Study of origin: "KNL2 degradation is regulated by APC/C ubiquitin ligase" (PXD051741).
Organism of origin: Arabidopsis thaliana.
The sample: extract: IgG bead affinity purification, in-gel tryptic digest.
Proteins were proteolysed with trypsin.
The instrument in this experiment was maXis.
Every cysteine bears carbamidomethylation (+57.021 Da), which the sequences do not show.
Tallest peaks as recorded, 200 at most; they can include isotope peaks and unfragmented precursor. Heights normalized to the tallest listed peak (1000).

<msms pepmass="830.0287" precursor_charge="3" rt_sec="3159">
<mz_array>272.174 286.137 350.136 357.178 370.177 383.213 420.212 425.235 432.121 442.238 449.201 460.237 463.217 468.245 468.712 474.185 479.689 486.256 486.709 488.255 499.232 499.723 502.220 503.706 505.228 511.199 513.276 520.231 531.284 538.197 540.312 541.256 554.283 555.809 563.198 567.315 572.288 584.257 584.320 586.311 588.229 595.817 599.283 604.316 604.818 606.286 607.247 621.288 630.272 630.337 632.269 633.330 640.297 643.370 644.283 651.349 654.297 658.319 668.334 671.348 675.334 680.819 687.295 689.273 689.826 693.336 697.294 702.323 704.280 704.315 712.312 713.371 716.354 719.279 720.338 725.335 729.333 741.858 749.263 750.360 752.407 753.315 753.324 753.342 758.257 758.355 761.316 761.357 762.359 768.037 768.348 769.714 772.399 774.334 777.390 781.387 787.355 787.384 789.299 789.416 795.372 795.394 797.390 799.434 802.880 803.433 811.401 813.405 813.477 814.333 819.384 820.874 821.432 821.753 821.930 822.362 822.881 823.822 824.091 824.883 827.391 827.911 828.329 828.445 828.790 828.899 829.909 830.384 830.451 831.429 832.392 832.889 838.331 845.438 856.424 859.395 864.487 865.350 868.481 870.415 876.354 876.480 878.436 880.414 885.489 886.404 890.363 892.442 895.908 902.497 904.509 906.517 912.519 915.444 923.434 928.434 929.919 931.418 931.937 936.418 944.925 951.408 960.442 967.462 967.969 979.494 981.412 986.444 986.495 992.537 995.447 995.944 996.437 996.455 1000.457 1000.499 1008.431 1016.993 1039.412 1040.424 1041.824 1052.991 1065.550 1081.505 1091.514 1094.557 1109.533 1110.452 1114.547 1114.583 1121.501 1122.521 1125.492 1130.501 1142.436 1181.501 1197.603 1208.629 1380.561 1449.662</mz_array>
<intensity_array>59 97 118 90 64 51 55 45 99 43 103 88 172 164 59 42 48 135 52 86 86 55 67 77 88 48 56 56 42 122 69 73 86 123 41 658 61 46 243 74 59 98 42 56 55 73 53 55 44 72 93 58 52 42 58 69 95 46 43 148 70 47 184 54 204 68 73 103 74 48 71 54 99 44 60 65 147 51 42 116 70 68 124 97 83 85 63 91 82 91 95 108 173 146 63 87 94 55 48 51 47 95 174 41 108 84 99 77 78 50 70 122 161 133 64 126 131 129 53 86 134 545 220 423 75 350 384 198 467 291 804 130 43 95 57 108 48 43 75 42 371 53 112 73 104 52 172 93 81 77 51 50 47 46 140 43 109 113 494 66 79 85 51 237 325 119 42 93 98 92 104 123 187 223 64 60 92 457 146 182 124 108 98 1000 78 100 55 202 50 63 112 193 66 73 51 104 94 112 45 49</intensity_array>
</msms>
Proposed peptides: {"SESAFKDDQIWAAYDDADGMPR": 0.90}
Elemental formula: C107H154N28O39S
Theoretical neutral mass: 2487.0649 Da
Order not shown by the fragments: S1-Q9, D16-D18, G19-M20, P21-R22
Annotation:
876.354 y8
689.826 b12^2
1110.452 y10
1040.424 y9+i
1039.412 y9
1121.501 b10
1181.501 y11
654.297 b11^2
1008.431 b9
460.237 y4
725.335 b13^2
761.316 y7
272.174 y2
1449.662 b13
511.199 y9-18^2
680.819 b12-18^2